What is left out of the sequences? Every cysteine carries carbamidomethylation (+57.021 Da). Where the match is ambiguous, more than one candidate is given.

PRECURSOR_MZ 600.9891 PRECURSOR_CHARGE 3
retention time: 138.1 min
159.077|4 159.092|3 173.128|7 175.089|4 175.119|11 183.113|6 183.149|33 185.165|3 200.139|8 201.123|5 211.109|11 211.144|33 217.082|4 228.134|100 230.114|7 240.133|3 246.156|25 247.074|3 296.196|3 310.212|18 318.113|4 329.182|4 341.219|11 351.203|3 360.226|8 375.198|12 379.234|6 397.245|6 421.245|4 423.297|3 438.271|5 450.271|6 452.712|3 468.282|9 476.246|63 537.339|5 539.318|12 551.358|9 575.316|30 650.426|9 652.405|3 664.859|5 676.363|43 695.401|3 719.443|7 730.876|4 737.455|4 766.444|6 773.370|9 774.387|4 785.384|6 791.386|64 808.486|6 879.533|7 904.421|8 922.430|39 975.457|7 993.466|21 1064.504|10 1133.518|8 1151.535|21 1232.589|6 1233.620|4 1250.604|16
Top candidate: LNIPIVSAAMDTVTEAR
Confidence: near certain, 99%
Modifications: none; Elemental formula: C77H133N21O26S; Mass error: +0.2 ppm; Cleavages seen: 15 of 16; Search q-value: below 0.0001; Source protein: Inosine-5'-monophosphate dehydrogenase (guaB, O67820); Residues: 43-59; Organism: Aquifex aeolicus; Precursor neutral mass: 1799.945 Da; Order not fixed by the main ion series: L1-N2
Matched peaks: int SA at 159.077 | int TV-28 at 173.128 | y1 at 175.119 | int TV-18 at 183.113 | int IP-28 at 183.149 | a2 at 200.139 | int TV at 201.123 | b2-17 at 211.109 | int IP at 211.144 | int DT at 217.082 | b2 at 228.134 | y4-17^2 at 230.114 | y2 at 246.156 | int MD at 247.074 | int PIV at 310.212 | int AMD at 318.113 | int VSAA at 329.182 | b3 at 341.219 | y3 at 375.198 | int PIVS at 397.245 | b4-17 at 421.245 | int IPIV at 423.297 | b4 at 438.271 | y8-18^2 at 452.712 | int PIVSA at 468.282 | y4 at 476.246 | int PIVSAA at 539.318 | b5 at 551.358 | y5 at 575.316 | b6 at 650.426 | y6 at 676.363 | b7-18 at 719.443 | y14^2 at 730.876 | b7 at 737.455 | y7 at 791.386 | b8 at 808.486 | b9 at 879.533 | y8-18 at 904.421 | y8 at 922.430 | y9-18 at 975.457 | y9 at 993.466 | y10 at 1064.504 | y11-18 at 1133.518 | y11 at 1151.535 | y12-18 at 1232.589 | y12 at 1250.604

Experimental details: This sample is of Aquifex aeolicus origin. Experimental condition: strain: VF5; material: cells; medium: SME mineral medium with H2/CO2 and thiosulfate; time: late exponential phase; extract: soluble fraction. The protease here was trypsin. The fragmentation method was HCD, and the measurements were made on Q Exactive.